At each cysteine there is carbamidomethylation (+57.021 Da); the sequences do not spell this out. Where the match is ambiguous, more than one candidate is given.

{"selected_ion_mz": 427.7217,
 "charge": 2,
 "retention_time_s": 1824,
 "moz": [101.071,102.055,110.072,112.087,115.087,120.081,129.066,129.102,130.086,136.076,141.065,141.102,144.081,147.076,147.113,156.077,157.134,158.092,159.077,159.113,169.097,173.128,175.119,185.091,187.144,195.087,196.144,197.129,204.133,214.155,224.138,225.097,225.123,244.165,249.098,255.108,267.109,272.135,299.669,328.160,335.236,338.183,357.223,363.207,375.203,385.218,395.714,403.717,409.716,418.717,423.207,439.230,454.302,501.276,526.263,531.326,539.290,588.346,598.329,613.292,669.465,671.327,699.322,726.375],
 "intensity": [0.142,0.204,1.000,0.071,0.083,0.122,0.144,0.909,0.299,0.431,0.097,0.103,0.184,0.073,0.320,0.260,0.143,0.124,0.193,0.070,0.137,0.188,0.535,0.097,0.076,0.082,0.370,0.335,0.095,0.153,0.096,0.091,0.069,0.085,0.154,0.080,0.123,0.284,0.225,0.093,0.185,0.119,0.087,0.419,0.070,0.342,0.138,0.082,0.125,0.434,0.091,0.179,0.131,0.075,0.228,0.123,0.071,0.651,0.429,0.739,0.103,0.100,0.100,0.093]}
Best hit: QLSSTYR [99%]
Mods: none | Share of listed intensity explained: 25% | Bond coverage: 6 of 6 | Protein match: Beta-secretase 1 (Bace1, P56818) | Protein's organism: Mus musculus
Fragment matches: 613.29: y5+, 175.12: y1+, 418.72: parent-H2O++, 136.08: imm(Y), 526.26: y4+, 439.23: y3+, 214.16: a2+, 101.07: a1+, 158.09: y1-NH3+, 338.18: y2+, 224.14: b2-H2O+, 726.38: y6+, 112.09: imm(R-NH3), 225.12: b2-NH3+

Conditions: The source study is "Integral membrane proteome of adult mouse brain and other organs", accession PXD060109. Species: Mus musculus. Sample conditions: genotype: wild type; material: forebrain; extract: integral membrane fraction (carbonate-extracted); time: adult. enzyme=trypsin.